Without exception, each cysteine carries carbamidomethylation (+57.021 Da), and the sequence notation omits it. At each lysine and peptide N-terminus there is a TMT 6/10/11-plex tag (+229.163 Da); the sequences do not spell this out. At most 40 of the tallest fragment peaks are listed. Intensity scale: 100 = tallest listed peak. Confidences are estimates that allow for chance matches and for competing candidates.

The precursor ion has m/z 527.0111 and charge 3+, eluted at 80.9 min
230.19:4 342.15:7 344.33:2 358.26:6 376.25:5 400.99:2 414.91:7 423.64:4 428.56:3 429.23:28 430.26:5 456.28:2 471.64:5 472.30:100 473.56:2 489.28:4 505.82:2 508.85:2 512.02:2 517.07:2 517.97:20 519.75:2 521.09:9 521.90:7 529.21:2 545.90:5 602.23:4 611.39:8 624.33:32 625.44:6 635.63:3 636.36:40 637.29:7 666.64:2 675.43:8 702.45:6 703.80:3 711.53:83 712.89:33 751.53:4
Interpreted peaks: 489.28: y2 +LK | 636.36: y3 +F | 751.53: y4 +D | 611.39: y6²⁺ +KL | 472.30: b4²⁺ | 545.90: b5²⁺ +F | 521.09: parent-H2O³⁺ | 637.29: y3 isotope
Proposed sequence: QKLDFLK (99%)
Elemental formula: C66[13C]12H130N13[15N]3O17
Precursor error: +0.1 ppm
Explained intensity: 37%
Bond coverage: 4 of 6
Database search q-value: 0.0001
Order taken from the database: K2-L3, L6-K7

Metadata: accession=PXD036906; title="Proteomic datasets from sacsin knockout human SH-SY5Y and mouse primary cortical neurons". Sample source (organism): Mus musculus. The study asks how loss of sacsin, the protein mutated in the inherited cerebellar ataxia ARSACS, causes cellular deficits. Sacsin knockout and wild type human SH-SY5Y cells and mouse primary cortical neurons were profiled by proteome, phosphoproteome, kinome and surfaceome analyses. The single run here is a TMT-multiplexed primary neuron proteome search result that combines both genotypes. Enzymatic digestion was performed using trypsin. The technique used to fragment the peptides was CID. Fragment masses are of low resolution, good to about 0.5 m/z.